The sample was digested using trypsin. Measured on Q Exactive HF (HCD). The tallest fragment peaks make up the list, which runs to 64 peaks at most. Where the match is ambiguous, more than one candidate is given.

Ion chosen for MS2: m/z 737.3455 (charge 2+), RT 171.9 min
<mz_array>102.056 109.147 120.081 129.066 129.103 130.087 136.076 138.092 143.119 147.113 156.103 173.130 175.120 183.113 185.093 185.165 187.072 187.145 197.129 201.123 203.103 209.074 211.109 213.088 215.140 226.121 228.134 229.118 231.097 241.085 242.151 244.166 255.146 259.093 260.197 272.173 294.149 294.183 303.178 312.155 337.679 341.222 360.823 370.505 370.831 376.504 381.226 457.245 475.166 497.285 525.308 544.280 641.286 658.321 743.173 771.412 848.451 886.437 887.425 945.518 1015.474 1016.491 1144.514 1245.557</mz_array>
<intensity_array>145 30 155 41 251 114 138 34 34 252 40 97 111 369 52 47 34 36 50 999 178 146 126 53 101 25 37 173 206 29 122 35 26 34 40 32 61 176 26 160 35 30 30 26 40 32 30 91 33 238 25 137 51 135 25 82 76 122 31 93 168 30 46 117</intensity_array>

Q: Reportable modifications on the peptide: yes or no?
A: Negative.

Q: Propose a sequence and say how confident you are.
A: EVTEEDLNSYFK (0.99)

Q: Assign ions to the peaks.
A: 102.06 a1; 120.08 F immonium; 129.10 y1-H2O; 130.09 y1-NH3; 136.08 Y immonium; 147.11 y1; 201.12 a2; 203.10 int. TE-CO; 211.11 b2-H2O; 213.09 int. TE-H2O; 228.13 int. LN; 229.12 b2; 231.10 int. TE; 259.09 int. EE; 294.18 y2; 312.16 b3-H2O; 457.25 y3; 475.17 int. TEED; 544.28 y4; 641.29 y5-NH3; 658.32 y5; 771.41 y6; 886.44 y7; 1015.47 y8; 1144.51 y9; 1245.56 y10